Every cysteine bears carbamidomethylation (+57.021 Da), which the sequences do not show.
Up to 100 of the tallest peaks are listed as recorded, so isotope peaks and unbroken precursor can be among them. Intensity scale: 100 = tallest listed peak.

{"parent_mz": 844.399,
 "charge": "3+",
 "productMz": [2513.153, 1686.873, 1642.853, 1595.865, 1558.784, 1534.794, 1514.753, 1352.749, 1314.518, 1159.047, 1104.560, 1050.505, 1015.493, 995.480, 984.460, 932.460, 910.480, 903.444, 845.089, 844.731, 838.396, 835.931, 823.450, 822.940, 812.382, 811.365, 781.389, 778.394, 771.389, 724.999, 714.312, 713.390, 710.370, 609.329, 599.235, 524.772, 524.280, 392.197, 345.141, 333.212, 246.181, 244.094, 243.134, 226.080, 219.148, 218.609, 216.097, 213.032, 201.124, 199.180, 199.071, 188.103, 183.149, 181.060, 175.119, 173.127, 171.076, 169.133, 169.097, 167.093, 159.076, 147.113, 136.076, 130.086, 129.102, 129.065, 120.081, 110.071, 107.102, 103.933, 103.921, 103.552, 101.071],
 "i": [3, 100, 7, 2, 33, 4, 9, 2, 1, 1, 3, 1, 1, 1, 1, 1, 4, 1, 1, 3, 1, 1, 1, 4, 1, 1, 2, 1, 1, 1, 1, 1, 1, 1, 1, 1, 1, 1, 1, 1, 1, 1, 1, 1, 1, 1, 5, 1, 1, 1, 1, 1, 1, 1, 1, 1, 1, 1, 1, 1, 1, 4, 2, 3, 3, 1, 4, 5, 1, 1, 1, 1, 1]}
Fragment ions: 147.113 y(1) +K, 246.181 y(2) +V, 333.212 y(3) +S, 710.370 y(6) +FTE, 910.480 y(8) +SI, 524.280 y(9) 2+ +H, 1104.560 y(10) +G, 609.329 y(11) 2+ +L, 1050.505 y(21) 2+, 216.097 b(2) +TN, 345.141 b(3) +E, 1314.518 b(14), 811.365 b(17) 2+ +LGH, 129.102 y(1)-H2O, 130.086 y(1)-NH3, 1558.784 y(15)-NH3, 199.071 b(2)-NH3, 188.103 a(2), 838.396 precursor-H2O 3+, 110.071 H immonium, 120.081 F immonium
Match: TNESAGDGTTSATVLGHSIFTESVK and a sodium ion in place of a proton (+21.982 Da), position not fixed by the fragments (prob. 0.40) / something else (prob. 0.60)
Measured neutral mass: 2530.175 Da

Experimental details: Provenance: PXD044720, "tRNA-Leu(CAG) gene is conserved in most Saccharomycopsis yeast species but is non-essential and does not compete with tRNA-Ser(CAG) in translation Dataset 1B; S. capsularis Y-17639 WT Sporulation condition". Biological source: Saccharomycopsis capsularis. Recorded for this sample: strain: Y-17639; genotype: wild type; material: cells; medium: YM agar; time: 24 days; condition: sporulation. The protease here was trypsin. MS/MS acquired on Q Exactive. Fragment peaks have been charge-reduced to 1+ wherever their charge could be determined.